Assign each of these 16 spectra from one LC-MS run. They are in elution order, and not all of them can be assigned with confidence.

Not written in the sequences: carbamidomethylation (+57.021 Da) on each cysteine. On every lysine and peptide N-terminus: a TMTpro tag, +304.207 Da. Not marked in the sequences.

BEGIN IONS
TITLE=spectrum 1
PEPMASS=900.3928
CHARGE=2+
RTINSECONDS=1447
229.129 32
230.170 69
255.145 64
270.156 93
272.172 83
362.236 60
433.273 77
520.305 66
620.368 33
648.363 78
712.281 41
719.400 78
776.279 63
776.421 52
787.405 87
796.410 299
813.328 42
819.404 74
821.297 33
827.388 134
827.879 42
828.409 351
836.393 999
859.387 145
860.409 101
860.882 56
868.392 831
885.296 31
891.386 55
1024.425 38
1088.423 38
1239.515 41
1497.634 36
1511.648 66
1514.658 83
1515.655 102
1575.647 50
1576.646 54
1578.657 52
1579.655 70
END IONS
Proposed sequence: GASQAGM[+15.9949]TGY[+79.9663]GM[+15.9949]PR
How sure: 90%
Modifications: oxidation on M7, phosphorylation on Y10 and oxidation on M12
Bond coverage: 8 of 13
Matched peaks:
ion	m/z
y2-17	255.145
y2	272.172
b1	362.236
b2	433.273
b3	520.305
a4	620.368
b4	648.363
y6-64	712.281
b5	719.400
y6	776.279
b6	776.421
y7-64	813.328
parent-64^2	868.392
parent-18^2	891.386
y10-64	1088.423

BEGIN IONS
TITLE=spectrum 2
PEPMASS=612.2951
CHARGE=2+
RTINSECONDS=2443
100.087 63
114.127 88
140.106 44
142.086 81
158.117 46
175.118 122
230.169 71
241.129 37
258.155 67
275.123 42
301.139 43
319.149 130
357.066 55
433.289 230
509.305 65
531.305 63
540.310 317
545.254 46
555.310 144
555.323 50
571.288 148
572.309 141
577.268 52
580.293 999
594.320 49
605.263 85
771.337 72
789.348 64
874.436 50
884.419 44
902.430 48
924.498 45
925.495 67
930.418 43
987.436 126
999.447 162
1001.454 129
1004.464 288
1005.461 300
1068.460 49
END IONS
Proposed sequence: GY[+79.9663]PSLM[+15.9949]R
How sure: 90%
Modifications: phosphorylation on Y2 and oxidation on M6
Bond coverage: 4 of 6
Protein's organism: Homo sapiens
Matched peaks:
ion	m/z
y1	175.118
y2-64	258.155
y5-64	555.323
a2	577.268
parent-64^2	580.293
b2	605.263
b4-18	771.337
b4	789.348
a5	874.436
b5-18	884.419
b5	902.430

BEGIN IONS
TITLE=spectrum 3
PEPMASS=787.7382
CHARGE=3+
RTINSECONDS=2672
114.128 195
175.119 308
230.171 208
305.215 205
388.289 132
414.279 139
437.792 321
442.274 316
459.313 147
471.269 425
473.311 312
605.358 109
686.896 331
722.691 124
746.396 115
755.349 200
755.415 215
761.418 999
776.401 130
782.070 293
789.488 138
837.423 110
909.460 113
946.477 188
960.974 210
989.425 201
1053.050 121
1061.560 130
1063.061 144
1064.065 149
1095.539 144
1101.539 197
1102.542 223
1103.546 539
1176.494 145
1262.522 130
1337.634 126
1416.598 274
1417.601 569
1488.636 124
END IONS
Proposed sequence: HKAPGSADY[+79.9663]GFAPAAGR
How sure: 99%
Modifications: phosphorylation on Y9
Bond coverage: 8 of 16
Protein's organism: Homo sapiens
Matched peaks:
ion	m/z
y1	175.119
intact tag	305.215
a1	414.279
b2^2	437.792
b1	442.274
y5	471.269
b3^2	473.311
b8^2	686.896
y8	746.396
parent-17^3	782.070
y9	989.425
y12	1262.522
y14	1416.598

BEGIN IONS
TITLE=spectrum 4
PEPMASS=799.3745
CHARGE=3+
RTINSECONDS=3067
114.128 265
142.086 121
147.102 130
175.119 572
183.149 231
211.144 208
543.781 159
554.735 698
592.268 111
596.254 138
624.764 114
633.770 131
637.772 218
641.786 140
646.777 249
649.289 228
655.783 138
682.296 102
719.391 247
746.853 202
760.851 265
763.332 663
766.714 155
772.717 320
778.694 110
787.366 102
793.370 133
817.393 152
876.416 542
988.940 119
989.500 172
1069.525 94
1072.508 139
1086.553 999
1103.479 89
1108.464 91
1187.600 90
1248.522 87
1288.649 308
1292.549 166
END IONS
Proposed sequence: DRY[+79.9663]SSDTTPLLNGSSQDR
How sure: 99%
Modifications: phosphorylation on Y3
Bond coverage: 10 of 17
Protein's organism: Homo sapiens
Matched peaks:
ion	m/z
y1	175.119
internal PL-28	183.149
internal PL	211.144
y10^2	543.781
b6^2	554.735
y5	592.268
b7-18^2	596.254
b8-18^2	646.777
y6	649.289
b8^2	655.783
b10^2	760.851
y7	763.332
parent-98^3	766.714
parent-18^3	793.370
b11^2	817.393
y8	876.416
y17^2	988.940
y9	989.500
y10-17	1069.525
y10	1086.553
b6	1108.464
y11	1187.600
y12	1288.649
b8-18	1292.549

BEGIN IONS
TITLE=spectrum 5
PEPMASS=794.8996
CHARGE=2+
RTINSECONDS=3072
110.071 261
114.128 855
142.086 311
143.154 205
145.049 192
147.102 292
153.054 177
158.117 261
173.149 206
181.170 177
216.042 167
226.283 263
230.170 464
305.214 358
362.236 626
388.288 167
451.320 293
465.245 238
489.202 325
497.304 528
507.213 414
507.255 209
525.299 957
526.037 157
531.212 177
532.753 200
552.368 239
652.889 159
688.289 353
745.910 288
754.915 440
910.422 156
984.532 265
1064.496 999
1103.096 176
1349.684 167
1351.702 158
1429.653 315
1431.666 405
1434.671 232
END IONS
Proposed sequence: GYPGDY[+79.9663]TK
How sure: 99%
Modifications: phosphorylation on Y6
Bond coverage: 5 of 7
Protein's organism: Homo sapiens
Matched peaks:
ion	m/z
Y(ph) immonium	216.042
intact tag	305.214
b1	362.236
y1	451.320
a2	497.304
b2	525.299
y6^2	532.753
y2	552.368
parent-98^2	745.910
y4	910.422
y6	1064.496

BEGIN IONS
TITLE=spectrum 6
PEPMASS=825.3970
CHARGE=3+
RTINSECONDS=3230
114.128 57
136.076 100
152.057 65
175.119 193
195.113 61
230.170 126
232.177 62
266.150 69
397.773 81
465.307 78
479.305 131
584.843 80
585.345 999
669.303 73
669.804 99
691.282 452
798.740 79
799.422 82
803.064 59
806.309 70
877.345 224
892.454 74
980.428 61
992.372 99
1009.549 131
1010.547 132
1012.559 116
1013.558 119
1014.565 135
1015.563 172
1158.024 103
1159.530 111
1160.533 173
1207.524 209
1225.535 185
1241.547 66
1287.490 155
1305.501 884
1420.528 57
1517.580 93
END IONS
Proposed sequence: GKYPDPSEDADSSY[+79.9663]VR
How sure: 99%
Modifications: phosphorylation on Y14
Bond coverage: 9 of 15
Protein's organism: Homo sapiens
Matched peaks:
ion	m/z
Y immonium	136.076
y1	175.119
b2^2	397.773
b3^2	479.305
b5^2	585.345
y5	691.282
b9^2	799.422
y6	806.309
y7	877.345
b11^2	892.454
y8	992.372
y11-18	1287.490
y11	1305.501
y12	1420.528
y13	1517.580

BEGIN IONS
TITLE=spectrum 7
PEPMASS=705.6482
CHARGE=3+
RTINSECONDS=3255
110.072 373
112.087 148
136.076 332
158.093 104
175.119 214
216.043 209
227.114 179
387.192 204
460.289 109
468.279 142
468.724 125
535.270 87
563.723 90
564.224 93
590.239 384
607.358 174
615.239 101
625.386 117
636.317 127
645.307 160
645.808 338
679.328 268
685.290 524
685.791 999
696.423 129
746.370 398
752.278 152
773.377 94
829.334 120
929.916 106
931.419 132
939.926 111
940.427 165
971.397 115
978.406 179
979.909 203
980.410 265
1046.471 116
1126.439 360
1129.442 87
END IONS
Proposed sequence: YYDSRPGGYGY[+79.9663]GYGR
How sure: 60%
Could also be: YYDSRPGGYGYGY[+79.9663]GR (prob. 25%); other (prob. 15%)
Localization is not certain.
Protein's organism: Homo sapiens
Matched peaks under the best match:
ion	m/z
R-17 immonium	112.087
Y immonium	136.076
y1-17	158.093
y1	175.119
Y(ph) immonium	216.043
b1	468.279
b6-17^2	535.270
y10^2	563.723
y10^2 iso1	564.224
y12^2	685.290
b3	746.370
y6	752.278
y10	1126.439

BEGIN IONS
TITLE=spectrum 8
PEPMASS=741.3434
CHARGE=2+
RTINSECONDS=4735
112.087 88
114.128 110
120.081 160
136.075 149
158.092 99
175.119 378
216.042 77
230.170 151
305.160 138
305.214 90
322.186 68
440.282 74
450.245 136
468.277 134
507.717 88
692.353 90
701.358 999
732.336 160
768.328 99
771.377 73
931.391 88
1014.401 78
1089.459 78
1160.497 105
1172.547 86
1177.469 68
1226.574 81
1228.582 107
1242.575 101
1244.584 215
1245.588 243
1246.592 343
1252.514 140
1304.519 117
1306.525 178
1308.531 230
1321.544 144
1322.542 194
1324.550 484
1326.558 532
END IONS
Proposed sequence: YY[+79.9663]GYTGAFR
How sure: 99%
Modifications: phosphorylation on Y2
Bond coverage: 8 of 8
Matched peaks:
ion	m/z
R-17 immonium	112.087
F immonium	120.081
Y immonium	136.075
y1-17	158.092
y1	175.119
Y(ph) immonium	216.042
y2-17	305.160
intact tag	305.214
y2	322.186
a1	440.282
y4	450.245
b1	468.277
parent-98^2	692.353
parent-18^2	732.336
b3	768.328
y7	771.377
b4	931.391
y8	1014.401
b6	1089.459
b7	1160.497

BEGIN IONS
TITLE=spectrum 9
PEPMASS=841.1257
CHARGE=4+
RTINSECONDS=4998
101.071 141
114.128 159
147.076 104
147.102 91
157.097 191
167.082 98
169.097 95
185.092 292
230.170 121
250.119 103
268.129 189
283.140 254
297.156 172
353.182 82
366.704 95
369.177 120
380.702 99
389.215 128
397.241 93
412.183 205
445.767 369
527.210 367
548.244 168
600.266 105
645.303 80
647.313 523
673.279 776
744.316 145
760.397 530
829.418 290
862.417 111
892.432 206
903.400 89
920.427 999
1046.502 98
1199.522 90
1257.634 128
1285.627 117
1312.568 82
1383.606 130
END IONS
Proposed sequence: Y[+79.9663]VLCPSTT[+79.9663]PSPAQPADRGSPAAPGQEDGA
How sure: 35%
Could also be: Y[+79.9663]VLCPS[+79.9663]TTPSPAQPADRGSPAAPGQEDGA (prob. 20%); Y[+79.9663]VLCPST[+79.9663]TPSPAQPADRGSPAAPGQEDGA (prob. 15%); Y[+79.9663]VLCPSTTPS[+79.9663]PAQPADRGSPAAPGQEDGA (prob. 10%); other (prob. 20%)
Localization is not certain.
Protein's organism: Homo sapiens
Matched peaks under the best match:
ion	m/z
Q immonium	101.071
y2	147.076
internal PGQ	283.140
internal PAQ	297.156
internal PSPA	353.182
internal QPAD	412.183
internal PGQED	527.210
b1	548.244
b2	647.313
y7	673.279
y8	744.316
b3	760.397
a4	892.432
b4	920.427

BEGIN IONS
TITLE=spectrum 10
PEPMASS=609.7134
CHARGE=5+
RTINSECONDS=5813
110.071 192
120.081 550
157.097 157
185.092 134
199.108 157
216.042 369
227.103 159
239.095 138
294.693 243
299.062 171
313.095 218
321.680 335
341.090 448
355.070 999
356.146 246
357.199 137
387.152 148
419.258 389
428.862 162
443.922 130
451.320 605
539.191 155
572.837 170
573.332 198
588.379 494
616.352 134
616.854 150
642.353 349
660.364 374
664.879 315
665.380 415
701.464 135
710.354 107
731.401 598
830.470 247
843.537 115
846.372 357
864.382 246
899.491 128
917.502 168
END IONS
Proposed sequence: GGPGSAVSPY[+79.9663]PTFNPSSDVAALHK
How sure: 90%
Could also be: GGPGSAVSPYPT[+79.9663]FNPSSDVAALHK (prob. 5%)
Localization is not certain.
Modifications: phosphorylation on Y10
Bond coverage: 13 of 23
Protein's organism: Homo sapiens
Matched peaks under the best match:
ion	m/z
H immonium	110.071
F immonium	120.081
internal SP-28	157.097
internal SP	185.092
internal PT	199.108
Y(ph) immonium	216.042
y2^2	294.693
internal PY[+79.9663]-28	313.095
internal PY[+79.9663]	341.090
internal PSSD	387.152
b2	419.258
y1	451.320
internal PY[+79.9663]PT	539.191
y8^2	572.837
b4	573.332
y2	588.379
y9^2	616.352
y9^2 iso1	616.854
b5-18	642.353
b5	660.364
y10^2	664.879
y10^2 iso1	665.380
y3	701.464
b6	731.401
b7	830.470
y5	843.537
b8-18	899.491
b8	917.502

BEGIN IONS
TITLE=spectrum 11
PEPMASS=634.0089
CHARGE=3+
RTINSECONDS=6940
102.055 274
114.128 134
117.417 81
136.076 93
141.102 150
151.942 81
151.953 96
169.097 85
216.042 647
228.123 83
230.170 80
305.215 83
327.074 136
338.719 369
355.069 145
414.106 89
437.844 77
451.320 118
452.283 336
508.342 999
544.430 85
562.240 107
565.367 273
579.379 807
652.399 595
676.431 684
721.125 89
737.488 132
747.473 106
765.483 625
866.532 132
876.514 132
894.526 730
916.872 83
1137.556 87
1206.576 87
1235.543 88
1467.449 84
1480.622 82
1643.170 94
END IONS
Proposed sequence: FLSLEY[+79.9663]SPAGK
How sure: 98%
Modifications: phosphorylation on Y6
Bond coverage: 10 of 10
Protein's organism: Homo sapiens
Matched peaks:
ion	m/z
E immonium	102.055
Y immonium	136.076
internal PA-28	141.102
internal PA	169.097
Y(ph) immonium	216.042
intact tag	305.215
y4^2	338.719
y1	451.320
b1	452.283
y2	508.342
b2	565.367
y3	579.379
b3	652.399
y4	676.431
a4	737.488
b4-18	747.473
b4	765.483
a5	866.532
b5-18	876.514
b5	894.526
b6	1137.556
b7-18	1206.576

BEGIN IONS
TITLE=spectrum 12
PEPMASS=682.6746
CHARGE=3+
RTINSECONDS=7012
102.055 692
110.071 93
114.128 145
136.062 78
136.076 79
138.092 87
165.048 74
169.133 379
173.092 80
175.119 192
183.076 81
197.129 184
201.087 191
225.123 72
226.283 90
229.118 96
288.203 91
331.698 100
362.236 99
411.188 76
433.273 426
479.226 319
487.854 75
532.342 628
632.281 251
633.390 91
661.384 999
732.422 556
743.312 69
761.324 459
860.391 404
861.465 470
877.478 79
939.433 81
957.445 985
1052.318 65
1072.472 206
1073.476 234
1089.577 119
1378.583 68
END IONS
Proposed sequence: GAVEAELDPVEY[+79.9663]TLR
How sure: 99%
Modifications: phosphorylation on Y12
Bond coverage: 13 of 14
Protein's organism: Homo sapiens
Matched peaks:
ion	m/z
E immonium	102.055
Y immonium	136.076
internal PV-28	169.133
internal EA-28	173.092
y1	175.119
internal EA-18	183.076
internal PV	197.129
internal EA	201.087
internal VE	229.118
y2	288.203
b1	362.236
b2	433.273
y7^2	479.226
b3	532.342
y4	632.281
a4	633.390
b4	661.384
b5	732.422
y5-18	743.312
y5	761.324
y6	860.391
b6	861.465
y7-18	939.433
y7	957.445
y8	1072.472
y8 iso1	1073.476
b8	1089.577

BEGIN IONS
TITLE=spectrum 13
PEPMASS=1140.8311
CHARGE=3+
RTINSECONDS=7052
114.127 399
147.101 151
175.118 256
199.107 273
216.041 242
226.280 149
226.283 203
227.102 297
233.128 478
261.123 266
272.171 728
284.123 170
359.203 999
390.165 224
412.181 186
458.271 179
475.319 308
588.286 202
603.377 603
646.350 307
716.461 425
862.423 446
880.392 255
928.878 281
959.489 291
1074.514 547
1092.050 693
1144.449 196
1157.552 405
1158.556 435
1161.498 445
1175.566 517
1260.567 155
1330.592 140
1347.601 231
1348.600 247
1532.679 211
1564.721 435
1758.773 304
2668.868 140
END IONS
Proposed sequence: GIQLY[+79.9663]DTPYEPEGQSVDS[+79.9663]DSESTVSPR
How sure: 98%
Modifications: phosphorylation on Y5 and phosphorylation on S18
Bond coverage: 14 of 26
Protein's organism: Homo sapiens
Matched peaks:
ion	m/z
y1	175.118
internal TP	199.107
Y(ph) immonium	216.041
internal EP	227.102
internal PY-28	233.128
internal PY	261.123
y2	272.171
internal PEG	284.123
y3	359.203
internal PYE	390.165
internal PEGQ	412.181
y4	458.271
b2	475.319
b3	603.377
y6	646.350
b4	716.461
y8	862.423
y17^2	928.878
b5	959.489
b6	1074.514
y10	1144.449
b7-18	1157.552
b7-18 iso1	1158.556
y11-98	1161.498
b7	1175.566
y12-98	1260.567
y13-98	1347.601
y13-98 iso1	1348.600
y15-98	1532.679
b10	1564.721
y17-98	1758.773

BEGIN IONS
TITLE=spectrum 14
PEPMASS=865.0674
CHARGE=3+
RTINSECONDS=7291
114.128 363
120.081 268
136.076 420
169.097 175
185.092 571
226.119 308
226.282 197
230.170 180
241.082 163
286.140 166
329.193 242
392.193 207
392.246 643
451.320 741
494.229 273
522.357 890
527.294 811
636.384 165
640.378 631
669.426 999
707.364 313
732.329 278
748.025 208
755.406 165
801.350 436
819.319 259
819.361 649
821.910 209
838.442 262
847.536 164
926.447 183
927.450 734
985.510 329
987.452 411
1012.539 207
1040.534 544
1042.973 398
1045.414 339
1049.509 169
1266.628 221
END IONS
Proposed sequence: SPY[+79.9663]SPAEEDALFM[+15.9949]DLPTGPR
How sure: 90%
Modifications: phosphorylation on Y3 and oxidation on M13
Bond coverage: 9 of 19
Protein's organism: Homo sapiens
Matched peaks:
ion	m/z
F immonium	120.081
Y immonium	136.076
y3	329.193
b1	392.246
y5	527.294
y6	640.378
b3	732.329
y7	755.406
b4-18	801.350
b4	819.361
y8-64	838.442
y9-64	985.510
b6	987.452
y9	1049.509

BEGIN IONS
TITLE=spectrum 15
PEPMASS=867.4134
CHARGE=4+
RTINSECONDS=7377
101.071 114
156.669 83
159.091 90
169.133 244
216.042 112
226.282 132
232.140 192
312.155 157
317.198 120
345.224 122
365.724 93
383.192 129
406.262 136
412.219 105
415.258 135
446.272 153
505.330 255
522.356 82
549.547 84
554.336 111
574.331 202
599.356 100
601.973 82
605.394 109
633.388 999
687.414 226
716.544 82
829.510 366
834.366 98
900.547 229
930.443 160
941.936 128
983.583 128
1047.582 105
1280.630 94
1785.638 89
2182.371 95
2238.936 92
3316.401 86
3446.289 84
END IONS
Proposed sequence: TVQPVAM[+15.9949]GPDGLPVDAS[+79.9663]SVSNNY[+79.9663]IQTLGR
How sure: 30%
Could also be: TVQPVAM[+15.9949]GPDGLPVDASS[+79.9663]VSNNY[+79.9663]IQTLGR (prob. 30%); TVQPVAM[+15.9949]GPDGLPVDASSVS[+79.9663]NNY[+79.9663]IQTLGR (prob. 30%)
Localization is not certain.
Protein's organism: Homo sapiens
Matched peaks under the best match:
ion	m/z
Q immonium	101.071
Y(ph) immonium	216.042
y2	232.140
internal PVD	312.155
y3	345.224
internal PDGL	383.192
b1	406.262
y4	446.272
b2	505.330
y5	574.331
a3	605.394
b3	633.388
y6	687.414
b5	829.510
b6	900.547
y7	930.443
y17-98^2	941.936
b7-64	983.583
b7	1047.582

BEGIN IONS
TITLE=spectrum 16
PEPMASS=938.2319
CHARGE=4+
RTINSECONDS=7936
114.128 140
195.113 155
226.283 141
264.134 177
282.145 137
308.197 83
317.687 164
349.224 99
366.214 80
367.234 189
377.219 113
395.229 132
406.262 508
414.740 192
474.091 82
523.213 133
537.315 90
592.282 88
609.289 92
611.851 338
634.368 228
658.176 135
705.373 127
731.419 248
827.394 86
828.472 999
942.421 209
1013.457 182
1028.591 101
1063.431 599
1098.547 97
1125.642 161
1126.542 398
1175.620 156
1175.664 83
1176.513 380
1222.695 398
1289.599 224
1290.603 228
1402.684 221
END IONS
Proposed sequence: TPSDY[+79.9663]DLLIPPLGEDAFDALPPSLPPPPPPAR
How sure: 90%
Modifications: phosphorylation on Y5
Bond coverage: 13 of 31
Protein's organism: Homo sapiens
Matched peaks:
ion	m/z
internal PP	195.113
internal PPS-18	264.134
internal PPS	282.145
internal IPP	308.197
y6^2	317.687
y7^2	366.214
internal LPPS	395.229
b1	406.262
y8^2	414.740
internal DY[+79.9663]D	474.091
y5	537.315
internal PPLGED	609.289
y12^2	611.851
y6	634.368
internal PSDY[+79.9663]D	658.176
b4	705.373
y7	731.419
y8	828.472
y10	1028.591
b6	1063.431
y11	1125.642
b7	1176.513
y12	1222.695
b8	1289.599
b8 iso1	1290.603
b9	1402.684

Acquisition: Sampled organism(s): Homo sapiens. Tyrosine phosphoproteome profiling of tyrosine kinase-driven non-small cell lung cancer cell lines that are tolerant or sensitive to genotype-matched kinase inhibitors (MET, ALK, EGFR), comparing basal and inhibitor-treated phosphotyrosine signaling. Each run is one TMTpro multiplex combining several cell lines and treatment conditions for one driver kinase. Recorded for this sample: material: cultured cancer cells; medium: RPMI-1640 with 10% FBS; extract: phosphotyrosine peptide immunoprecipitation then Fe-NTA enrichment. Cleaved with trypsin. Fragment spectra were generated by HCD and measured on Orbitrap Exploris 480.